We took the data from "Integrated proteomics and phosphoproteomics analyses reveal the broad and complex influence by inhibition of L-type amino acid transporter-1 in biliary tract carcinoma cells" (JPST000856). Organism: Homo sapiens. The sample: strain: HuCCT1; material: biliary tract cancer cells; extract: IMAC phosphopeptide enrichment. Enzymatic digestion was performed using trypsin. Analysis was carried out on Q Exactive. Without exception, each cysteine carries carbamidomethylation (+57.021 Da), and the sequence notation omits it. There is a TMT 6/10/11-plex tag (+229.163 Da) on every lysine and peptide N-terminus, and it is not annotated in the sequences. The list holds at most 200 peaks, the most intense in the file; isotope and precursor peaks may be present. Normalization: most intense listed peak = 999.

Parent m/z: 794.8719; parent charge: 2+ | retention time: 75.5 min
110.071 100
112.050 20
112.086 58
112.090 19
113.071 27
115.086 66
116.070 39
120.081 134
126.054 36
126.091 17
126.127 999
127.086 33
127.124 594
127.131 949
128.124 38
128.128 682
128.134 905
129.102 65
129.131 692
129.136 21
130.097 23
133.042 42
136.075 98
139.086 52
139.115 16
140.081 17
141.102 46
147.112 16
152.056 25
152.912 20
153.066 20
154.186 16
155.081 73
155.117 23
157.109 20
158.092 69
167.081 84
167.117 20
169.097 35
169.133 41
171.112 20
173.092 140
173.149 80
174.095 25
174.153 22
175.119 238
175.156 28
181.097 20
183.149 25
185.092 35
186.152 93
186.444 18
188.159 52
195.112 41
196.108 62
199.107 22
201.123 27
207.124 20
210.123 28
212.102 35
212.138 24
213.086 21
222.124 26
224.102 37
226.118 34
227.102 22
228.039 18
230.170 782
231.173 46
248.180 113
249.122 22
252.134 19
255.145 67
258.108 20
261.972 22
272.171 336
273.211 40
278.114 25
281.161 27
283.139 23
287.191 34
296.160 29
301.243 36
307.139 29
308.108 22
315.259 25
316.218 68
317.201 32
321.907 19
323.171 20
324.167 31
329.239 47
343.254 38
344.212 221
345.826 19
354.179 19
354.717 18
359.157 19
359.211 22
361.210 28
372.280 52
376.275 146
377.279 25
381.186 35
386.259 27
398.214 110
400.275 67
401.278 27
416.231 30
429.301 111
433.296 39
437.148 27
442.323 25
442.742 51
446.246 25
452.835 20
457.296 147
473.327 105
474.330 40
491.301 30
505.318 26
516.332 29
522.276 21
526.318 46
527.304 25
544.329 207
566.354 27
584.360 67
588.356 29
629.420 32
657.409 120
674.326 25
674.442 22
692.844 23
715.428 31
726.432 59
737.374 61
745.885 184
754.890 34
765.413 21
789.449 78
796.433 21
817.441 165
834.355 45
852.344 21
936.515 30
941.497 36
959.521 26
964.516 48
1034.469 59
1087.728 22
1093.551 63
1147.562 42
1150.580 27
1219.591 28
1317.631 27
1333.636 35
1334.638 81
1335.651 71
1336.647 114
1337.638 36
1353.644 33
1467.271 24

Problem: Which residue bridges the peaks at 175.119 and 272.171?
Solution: The residue mass of proline (P) is 97.053, which matches the gap of 97.052.

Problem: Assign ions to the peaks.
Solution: 175.119 [y1 +R], 272.171 [y2 +P], 344.212 [b1 +N], 457.296 [b2 +L], 544.329 [b3 +S], 657.409 [b4 +L], 817.441 [b5 +C], 964.516 [b6 +F], 1093.551 [b7 +E], 1150.580 [b8 +G], 157.109 [y1-H2O], 158.092 [y1-NH3], 255.145 [y2-NH3], 398.214 [y4-H3PO4], 674.326 [y6-H3PO4], 834.355 [y7-H3PO4], 1034.469 [y9-H3PO4], 1147.562 [y10-H3PO4], 526.318 [b3-H2O], 527.304 [b3-NH3], 1219.591 [b9-H3PO4], 316.218 [a1], 429.301 [a2], 516.332 [a3], 629.420 [a4], 789.449 [a5], 936.515 [a6], 745.885 [prec-H3PO4++], 437.148 [CFE internal], 112.086 [imm(R-NH3)], 120.081 [imm(F)], 133.042 [imm(C(cam))], 230.170 [whole tag], 126.127 [reporter ion], 127.124 [reporter ion], 127.131 [reporter ion], 128.124 [reporter ion], 128.128 [reporter ion], 128.134 [reporter ion], 129.131 [reporter ion], 129.136 [reporter ion], 231.173 [whole tag isotope]

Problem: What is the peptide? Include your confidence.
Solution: NLSLCFEGS(ph)PR
Assignment confidence: 99%

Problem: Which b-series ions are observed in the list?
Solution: b1, b2, b3, b4, b5, b6, b7 and b8.